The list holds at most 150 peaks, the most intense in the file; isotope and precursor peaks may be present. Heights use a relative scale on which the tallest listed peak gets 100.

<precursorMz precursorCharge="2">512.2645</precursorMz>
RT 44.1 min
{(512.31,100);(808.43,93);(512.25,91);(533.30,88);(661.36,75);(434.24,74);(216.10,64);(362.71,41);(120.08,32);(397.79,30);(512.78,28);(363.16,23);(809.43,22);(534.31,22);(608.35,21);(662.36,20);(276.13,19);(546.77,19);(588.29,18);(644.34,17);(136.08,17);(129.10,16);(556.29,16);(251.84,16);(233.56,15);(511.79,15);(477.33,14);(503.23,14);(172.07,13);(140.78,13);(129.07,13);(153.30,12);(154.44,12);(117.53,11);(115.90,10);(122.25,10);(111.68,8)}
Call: TNFQVTTGR [confident]
Calculated mass: 1022.5145 Da
Precursor error: -0.1 ppm
Matched intensity: 47%
Bonds covered: 4 of 8
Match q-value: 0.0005
Source protein: AP-2 complex subunit mu (AP2M, O23140)
Measured neutral mass: 1022.514 Da
Stretches of unproven order: T1-N2, T6-R9
Peaks accounted for: {"120.08": "F immonium", "216.10": "b2", "276.13": "internal FQ", "363.16": "b3", "434.24": "y4", "533.30": "y5", "534.31": "y5 iso1", "644.34": "y6-NH3", "661.36": "y6", "808.43": "y7", "809.43": "y7 iso1"}

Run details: The sample material stems from Arabidopsis thaliana. Protein digestion was performed with trypsin. Data were collected on LTQ Orbitrap.